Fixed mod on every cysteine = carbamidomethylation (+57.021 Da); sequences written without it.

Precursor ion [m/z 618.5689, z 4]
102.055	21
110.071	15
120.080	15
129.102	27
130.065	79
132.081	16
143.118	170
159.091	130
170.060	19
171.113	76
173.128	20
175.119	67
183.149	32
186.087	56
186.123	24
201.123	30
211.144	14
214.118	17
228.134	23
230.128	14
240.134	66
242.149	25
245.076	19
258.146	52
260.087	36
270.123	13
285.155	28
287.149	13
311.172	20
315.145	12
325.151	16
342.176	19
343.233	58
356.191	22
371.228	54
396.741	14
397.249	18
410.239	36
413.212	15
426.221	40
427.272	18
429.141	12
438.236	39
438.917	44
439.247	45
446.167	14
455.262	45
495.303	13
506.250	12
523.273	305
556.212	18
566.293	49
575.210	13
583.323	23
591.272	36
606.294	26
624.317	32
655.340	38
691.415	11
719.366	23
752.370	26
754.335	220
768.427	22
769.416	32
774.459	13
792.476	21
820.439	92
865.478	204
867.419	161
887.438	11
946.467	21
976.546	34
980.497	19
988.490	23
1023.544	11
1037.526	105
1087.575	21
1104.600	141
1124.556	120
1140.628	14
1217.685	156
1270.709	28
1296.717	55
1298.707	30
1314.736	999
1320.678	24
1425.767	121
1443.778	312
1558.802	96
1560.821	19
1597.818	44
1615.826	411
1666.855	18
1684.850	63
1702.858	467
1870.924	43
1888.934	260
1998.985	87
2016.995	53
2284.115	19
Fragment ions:
m/z 175.119: y1 +R
m/z 426.221: y4 +GGH
m/z 523.273: y5 +P
m/z 624.317: y6 +T
m/z 820.439: y8 +PV
m/z 976.546: y9 +R
m/z 1104.600: y10 +Q
m/z 1217.685: y11 +L
m/z 1314.736: y12 +P
m/z 438.917: y12^3
m/z 1443.778: y13 +E
m/z 1558.802: y14 +D
m/z 1615.826: y15 +G
m/z 1702.858: y16 +S
m/z 1888.934: y17 +W
m/z 2016.995: y18 +Q
m/z 171.113: b2 +GL
m/z 242.149: b3 +A
m/z 356.191: b4 +N
m/z 455.262: b5 +V
m/z 583.323: b6 +Q
m/z 506.250: y5-NH3
m/z 1087.575: y10-NH3
m/z 1296.717: y12-H2O
m/z 1425.767: y13-H2O
m/z 1597.818: y15-H2O
m/z 1684.850: y16-H2O
m/z 1870.924: y17-H2O
m/z 1998.985: y18-H2O
m/z 2284.115: y21-NH3
m/z 438.236: b5-NH3
m/z 566.293: b6-NH3
m/z 752.370: b7-NH3
m/z 143.118: a2
m/z 173.128: int(VT-CO)
m/z 183.149: int(PL-CO)
m/z 186.087: int(AN)
m/z 186.123: int(NV-CO)
m/z 201.123: int(VT)
m/z 211.144: int(PL)
m/z 214.118: int(NV)
m/z 228.134: int(VQ)
m/z 245.076: int(DE)
m/z 260.087: int(SGD)
m/z 285.155: int(ANV)
m/z 287.149: int(QW-CO)
m/z 315.145: int(QW)
m/z 342.176: int(NVQ)
m/z 413.212: int(ANVQ)
m/z 446.167: int(WSGD)
m/z 495.303: int(PLQR)
m/z 102.055: E immonium
m/z 110.071: H immonium
m/z 159.091: W immonium
Best candidate: GLANVQWSGDEPLQRPVTPGGHR [99%]
PTMs: none
Elemental formula: C107H167N35O33
Calculated mass: 2470.2466 Da
Precursor mass error: -0.0 ppm
Matched intensity: 73%
Bond coverage: 18 of 22
Observed mass: 2470.246 Da

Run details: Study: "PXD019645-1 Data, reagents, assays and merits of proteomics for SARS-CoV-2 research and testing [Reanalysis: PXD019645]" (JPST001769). Enzyme: trypsin. Acquired on Orbitrap Fusion Lumos.